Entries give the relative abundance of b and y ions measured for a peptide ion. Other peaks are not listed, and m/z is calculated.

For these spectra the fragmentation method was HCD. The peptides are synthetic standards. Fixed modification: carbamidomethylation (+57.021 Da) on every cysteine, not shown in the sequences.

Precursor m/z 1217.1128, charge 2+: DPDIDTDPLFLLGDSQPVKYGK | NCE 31
147.113	4	y1
204.134	12	y2
213.087	23	b2
328.114	100	b3
367.198	27	y3
441.198	45	b4
495.293	24	y4
556.225	31	b5
657.273	42	b6
691.414	56	y6
772.300	46	b7
819.472	2	y7
831.467	29	y15++
869.352	3	b8
888.980	4	y16++
906.504	33	y8
939.504	11	y17++
982.436	9	b9
997.017	3	y18++
1021.531	7	y9
1053.560	12	y19++
1078.553	51	y10
1111.073	5	y20++
1129.505	14	b10
1159.599	34	y21++
1191.637	35	y11
1242.589	12	b11
1304.721	30	y12
1355.673	7	b12
1451.789	22	y13
1564.873	3	y14
1661.926	63	y15
1776.953	7	y16
1878.001	4	y17
1993.028	9	y18

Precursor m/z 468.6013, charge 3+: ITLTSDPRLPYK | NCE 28
147.113	7	y1
215.139	24	b2
387.237	100	y6++
407.229	3	y3
429.271	2	b4
488.267	4	y8++
538.790	20	y9++
595.332	45	y10++
631.330	2	b6
645.856	34	y11++
773.467	28	y6
888.494	1	y7
975.526	5	y8
1076.573	7	y9

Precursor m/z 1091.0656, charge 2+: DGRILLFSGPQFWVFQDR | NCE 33
175.119	28	y1
329.157	7	b3
555.325	5	b5
565.273	5	y4
664.341	2	y5
668.409	5	b6
815.477	2	b7
850.421	5	y6
959.531	2	b9
1005.041	2	y16++
1033.552	100	y17++
1184.642	2	b11
1222.600	7	y9
1279.622	7	y10
1331.711	2	b12
1366.654	9	y11
1513.722	9	y12
1517.790	2	b13
1616.858	5	b14
1626.806	7	y13
1739.890	2	y14
1852.974	5	y15

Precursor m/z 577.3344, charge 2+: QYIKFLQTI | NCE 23
132.102	25	y1
233.150	100	y2
292.129	22	b2
361.208	18	y3
405.213	12	b3
461.263	8	b7++
474.292	3	y4
511.787	23	b8++
621.361	9	y5
680.377	3	b5
749.456	30	y6
793.461	16	b6
862.540	45	y7
921.519	33	b7
1022.567	7	b8
1025.603	5	y8

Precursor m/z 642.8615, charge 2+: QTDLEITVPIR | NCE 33
175.119	27	y1
230.114	18	b2
288.203	3	y2
345.140	15	b3
385.256	85	y3
458.225	5	b4
484.324	26	y4
585.372	100	y5
587.267	6	b5
698.456	94	y6
827.499	70	y7
940.583	20	y8
1055.609	41	y9
1156.657	8	y10

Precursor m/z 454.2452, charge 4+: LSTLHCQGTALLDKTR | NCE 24
201.123	7	b2
202.634	1	y3++
316.690	2	y5++
373.232	2	y6++
404.262	2	y3
408.751	2	y7++
421.556	1	y11+++
467.242	12	y12+++
487.785	3	y9++
504.937	6	y13+++
519.289	6	y4
535.258	1	b10++
538.619	53	y14+++
551.814	1	y10++
567.630	100	y15+++
631.830	6	y11++
632.373	6	y5
700.359	5	y12++
745.457	2	y6

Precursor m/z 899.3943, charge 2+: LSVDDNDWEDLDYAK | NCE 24
147.113	24	y1
201.123	56	b2
218.150	43	y2
300.192	7	b3
381.213	52	y3
415.219	34	b4
496.240	63	y4
530.246	23	b5
609.324	31	y5
634.775	2	y10++
644.289	10	b6
692.289	4	y11++
724.351	60	y6
749.802	8	y12++
759.316	27	b7
799.336	64	y13++
842.852	26	y14++
853.394	84	y7
945.395	6	b8
1039.473	80	y8
1074.438	6	b9
1154.500	50	y9
1189.464	9	b10
1268.543	43	y10
1302.548	3	b11
1383.570	46	y11
1417.575	10	b12
1498.597	100	y12
1580.639	5	b13
1597.665	21	y13
1651.676	1	b14
1684.697	10	y14

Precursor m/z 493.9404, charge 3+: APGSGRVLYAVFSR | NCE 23
169.097	16	b2
369.716	10	b8++
409.219	13	y3
451.248	13	b9++
486.767	10	b10++
508.288	10	y4
579.325	10	y5
584.335	6	y10++
627.851	6	y11++
656.362	100	y12++
704.888	19	y13++
742.388	3	y6

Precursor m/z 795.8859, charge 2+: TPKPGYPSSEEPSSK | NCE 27
199.108	11	b2
234.145	2	y2
327.203	38	b3
418.230	29	y4
547.272	6	y5
632.788	8	y12++
644.340	16	b6
676.315	3	y6
696.836	89	y13++
745.362	9	y14++
763.347	3	y7
850.379	2	y8
947.432	34	y9
1044.500	3	b10
1167.516	8	y11
1173.542	18	b11
1264.569	100	y12
1357.627	2	b13
1392.664	6	y13

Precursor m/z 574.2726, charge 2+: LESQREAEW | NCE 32
205.097	29	y1
243.134	27	b2
330.166	2	b3
334.140	2	y2
372.188	2	b6++
407.706	1	b7++
458.225	1	b4
614.326	3	b5
690.321	6	y5
743.368	6	b6
814.405	17	b7
818.379	7	y6
905.411	100	y7
943.448	55	b8
1034.454	27	y8

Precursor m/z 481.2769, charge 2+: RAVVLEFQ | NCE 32
147.076	52	y1
294.145	22	y2
327.214	3	b3
426.282	15	b4
539.366	22	b5
668.409	100	b6
815.477	19	b7

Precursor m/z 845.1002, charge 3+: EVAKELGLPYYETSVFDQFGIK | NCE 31
147.113	22	y1
159.113	4	y3++
229.118	9	b2
260.197	6	y2
300.155	7	b3
317.218	21	y3
420.745	3	b8++
427.724	1	y7++
428.250	8	b4
464.287	22	y4
469.271	14	b9++
550.803	5	b10++
557.293	7	b5
592.345	23	y5
632.335	5	b11++
670.377	15	b6
696.856	2	b12++
707.372	37	y6
717.351	1	y12++
727.398	10	b7
840.483	69	b8
847.409	9	y14++
854.441	100	y7
932.462	2	y16++
953.509	37	y8
1040.541	41	y9
1100.599	28	b10
1141.589	36	y10
1263.662	5	b11
1270.631	19	y11
1392.705	3	b12
1433.695	11	y12
1596.758	3	y13
1693.811	2	y14